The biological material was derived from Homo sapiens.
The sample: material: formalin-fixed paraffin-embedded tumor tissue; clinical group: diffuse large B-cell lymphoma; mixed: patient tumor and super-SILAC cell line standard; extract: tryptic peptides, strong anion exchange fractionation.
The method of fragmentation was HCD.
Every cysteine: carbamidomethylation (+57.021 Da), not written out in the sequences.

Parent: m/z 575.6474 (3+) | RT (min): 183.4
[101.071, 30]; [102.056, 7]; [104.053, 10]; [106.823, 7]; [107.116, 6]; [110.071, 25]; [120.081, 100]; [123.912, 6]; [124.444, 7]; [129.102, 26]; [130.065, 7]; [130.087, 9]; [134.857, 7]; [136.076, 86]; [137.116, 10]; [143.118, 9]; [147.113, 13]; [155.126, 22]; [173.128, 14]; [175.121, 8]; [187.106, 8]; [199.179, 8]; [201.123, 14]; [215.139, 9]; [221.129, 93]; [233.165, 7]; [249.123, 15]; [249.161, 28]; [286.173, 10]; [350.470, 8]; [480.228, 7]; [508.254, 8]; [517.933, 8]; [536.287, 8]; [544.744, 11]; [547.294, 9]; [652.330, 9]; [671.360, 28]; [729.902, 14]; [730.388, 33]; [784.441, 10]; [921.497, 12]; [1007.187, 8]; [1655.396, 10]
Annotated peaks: 147.113 -> y1 | 729.902 -> y11^2 | 129.102 -> y1-H2O | 130.087 -> y1-NH3 | 730.388 -> b11-H2O^2 | 102.056 -> a1 | 101.071 -> imm Q | 110.071 -> imm H | 120.081 -> imm F | 136.076 -> imm Y
Likeliest peptide: EHRRFSQLYIFTK
Est. probability: 0.60
Measured neutral mass: 1723.920 Da